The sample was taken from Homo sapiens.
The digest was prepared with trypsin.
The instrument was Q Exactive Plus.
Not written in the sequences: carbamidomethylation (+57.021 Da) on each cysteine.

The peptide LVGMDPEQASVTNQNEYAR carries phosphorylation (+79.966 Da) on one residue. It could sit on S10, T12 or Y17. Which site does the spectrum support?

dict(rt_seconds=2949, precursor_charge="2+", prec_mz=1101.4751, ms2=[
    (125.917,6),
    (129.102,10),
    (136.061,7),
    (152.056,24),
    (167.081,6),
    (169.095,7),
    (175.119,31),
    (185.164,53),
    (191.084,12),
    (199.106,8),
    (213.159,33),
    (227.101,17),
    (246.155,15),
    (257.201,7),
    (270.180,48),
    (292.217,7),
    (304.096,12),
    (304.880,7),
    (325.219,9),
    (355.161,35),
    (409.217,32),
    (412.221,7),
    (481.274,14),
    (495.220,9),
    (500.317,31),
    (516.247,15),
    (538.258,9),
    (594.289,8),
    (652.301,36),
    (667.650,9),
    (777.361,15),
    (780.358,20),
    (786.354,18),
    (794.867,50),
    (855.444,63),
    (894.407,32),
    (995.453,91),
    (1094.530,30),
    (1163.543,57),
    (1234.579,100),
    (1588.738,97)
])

The modification is on S10: LVGMDPEQAS(ph)VTNQNEYAR. Placement on S10 fits y8 at 995.453 and y9 at 1094.530; placement on T12 does not. The fragment evidence, y5 at 652.301, y7 at 894.407 and y8 at 995.453, agrees with S10 but not with Y17.

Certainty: 99%
Peak identities:
1234.58  y11-H3PO4
1588.74  y14-H3PO4
995.45  y8
1163.54  y10-H3PO4
185.16  a2
794.87  y14-H3PO4^2
270.18  b3
652.30  y5
355.16  int(PEQ)
213.16  b2
894.41  y7
409.22  y3
175.12  y1
1094.53  y9
780.36  y6
227.10  int(PE)
516.25  b5
246.16  y2
304.10  int(GMD)
538.26  y4
199.11  int(PE-CO)